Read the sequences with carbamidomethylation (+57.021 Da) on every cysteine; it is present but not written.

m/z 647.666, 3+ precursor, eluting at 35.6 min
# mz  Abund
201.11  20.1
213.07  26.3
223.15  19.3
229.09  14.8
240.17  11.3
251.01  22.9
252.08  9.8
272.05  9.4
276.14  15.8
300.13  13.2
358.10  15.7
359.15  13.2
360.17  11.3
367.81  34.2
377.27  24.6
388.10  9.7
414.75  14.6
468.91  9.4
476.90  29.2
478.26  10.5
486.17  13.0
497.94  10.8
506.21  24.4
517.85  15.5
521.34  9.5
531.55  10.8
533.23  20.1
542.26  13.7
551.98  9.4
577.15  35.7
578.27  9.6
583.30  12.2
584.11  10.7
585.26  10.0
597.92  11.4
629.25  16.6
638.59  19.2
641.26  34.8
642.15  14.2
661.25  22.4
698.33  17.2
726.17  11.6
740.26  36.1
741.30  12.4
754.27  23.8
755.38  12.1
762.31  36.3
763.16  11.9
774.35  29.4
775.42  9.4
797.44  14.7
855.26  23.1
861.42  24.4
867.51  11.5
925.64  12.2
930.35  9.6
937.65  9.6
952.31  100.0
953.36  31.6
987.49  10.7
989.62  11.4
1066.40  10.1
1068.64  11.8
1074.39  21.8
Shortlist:
* KPLM(+15.99)YIVQPDYAETTR (0.99)
Formula: C87H137N21O27S; Calculated monoisotopic mass: 1939.9713 Da; Share of listed intensity explained: 40%; Backbone bonds with an ion: 10 of 15; Protein match: Spore coat protein O (cotO, O31622); Taxon: Bacillus subtilis; Order not shown by the fragments: K1-M4, Y5-I6, T15-R16
Marked peaks: y8 at 952.31, b6 at 762.31, y6 at 740.26, y5 at 577.15, precursor-H2O+++ at 641.26, y8 isotope at 953.36, y8++ at 476.90, y3 at 377.27, b7 at 861.42, y4 at 506.21, y7 at 855.26, y2 at 276.14, b4 at 486.17, y6 isotope at 741.30, b6 isotope at 763.16, y5 isotope at 578.27

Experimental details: This sample is of Bacillus subtilis subsp. subtilis NCIB 3610 = ATCC 6051 = DSM 10 origin. Proteins were subjected to digestion with trypsin. Acquired with HCD fragmentation. Low-resolution MS/MS; allow 0.5 m/z on fragment masses.